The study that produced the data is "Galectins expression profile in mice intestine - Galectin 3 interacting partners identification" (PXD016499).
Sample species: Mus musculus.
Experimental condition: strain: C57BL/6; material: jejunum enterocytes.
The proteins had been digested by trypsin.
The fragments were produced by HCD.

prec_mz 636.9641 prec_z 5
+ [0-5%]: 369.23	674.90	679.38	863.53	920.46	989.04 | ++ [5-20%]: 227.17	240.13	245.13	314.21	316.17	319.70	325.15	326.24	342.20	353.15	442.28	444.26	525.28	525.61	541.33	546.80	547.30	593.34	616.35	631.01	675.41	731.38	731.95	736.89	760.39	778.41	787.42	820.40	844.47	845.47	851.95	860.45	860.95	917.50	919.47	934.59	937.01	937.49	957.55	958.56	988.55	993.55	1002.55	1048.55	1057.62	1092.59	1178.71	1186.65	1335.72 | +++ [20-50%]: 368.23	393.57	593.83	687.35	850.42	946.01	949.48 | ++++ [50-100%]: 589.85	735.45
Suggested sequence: GKFVHLTDIKAGAHN[Ammonia-loss]FLGIPFAKPPVGPLR
Probability: 35%
Labelled peaks: 735.45 = y7; 589.85 = y11^2+; 368.23 = y7^2+; 393.57 = y11^3+; 316.17 = b3-NH3; 860.95 = b16^2+ M+1; 444.26 = PFAK internal; 541.33 = y10^2+; 442.28 = y4; 957.55 = y18^2+; 860.45 = b16^2+; 319.70 = y6^2+; 934.59 = y9; 1178.71 = y11; 993.55 = b9-H2O; 778.41 = b15-NH3^2+; 675.41 = y13^2+ M+1; 674.90 = y13^2+; 863.53 = y8